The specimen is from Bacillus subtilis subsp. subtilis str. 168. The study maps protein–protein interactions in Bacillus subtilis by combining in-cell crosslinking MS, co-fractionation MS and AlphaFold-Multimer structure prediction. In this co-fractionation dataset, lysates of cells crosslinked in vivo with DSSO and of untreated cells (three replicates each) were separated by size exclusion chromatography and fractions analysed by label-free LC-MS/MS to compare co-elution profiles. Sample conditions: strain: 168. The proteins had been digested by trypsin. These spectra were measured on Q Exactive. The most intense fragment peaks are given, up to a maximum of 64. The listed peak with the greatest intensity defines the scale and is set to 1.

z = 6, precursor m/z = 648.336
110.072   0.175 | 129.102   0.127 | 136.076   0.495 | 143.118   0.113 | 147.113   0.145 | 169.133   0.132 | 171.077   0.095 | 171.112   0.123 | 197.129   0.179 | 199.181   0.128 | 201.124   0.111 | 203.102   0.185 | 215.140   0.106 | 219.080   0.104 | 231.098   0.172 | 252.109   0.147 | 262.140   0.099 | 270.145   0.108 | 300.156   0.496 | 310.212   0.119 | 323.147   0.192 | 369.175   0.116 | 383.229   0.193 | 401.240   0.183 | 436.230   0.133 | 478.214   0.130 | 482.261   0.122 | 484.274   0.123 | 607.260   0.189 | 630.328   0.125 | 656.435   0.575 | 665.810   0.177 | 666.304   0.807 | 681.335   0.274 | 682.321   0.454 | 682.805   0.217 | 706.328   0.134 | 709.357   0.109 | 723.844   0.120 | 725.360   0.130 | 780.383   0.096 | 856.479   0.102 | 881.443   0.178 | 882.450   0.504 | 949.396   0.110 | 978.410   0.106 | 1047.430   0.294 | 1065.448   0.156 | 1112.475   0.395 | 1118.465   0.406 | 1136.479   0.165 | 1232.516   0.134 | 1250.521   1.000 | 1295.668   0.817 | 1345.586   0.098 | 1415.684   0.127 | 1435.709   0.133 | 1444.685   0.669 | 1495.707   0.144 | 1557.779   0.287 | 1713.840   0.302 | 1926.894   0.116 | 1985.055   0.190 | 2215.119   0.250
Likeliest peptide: GGHAIITADHGN[Deamidated]ADILITESGEPHTAHTTNPVPVIVTK, probability 0.80
Observed mass: 3883.972 Da
Fragment annotation:
1295.668	prec^3+
666.304	b14^2+
1444.685	b15
656.435	y6
300.156	int(ADI)
1557.779	b16
2215.119	y21
323.147	b4
1985.055	y19
110.072	imm. H
252.109	b3
147.113	y1
436.230	b5
725.360	b22^3+
129.102	y1-18
310.212	int(PVI)
856.479	y16^2+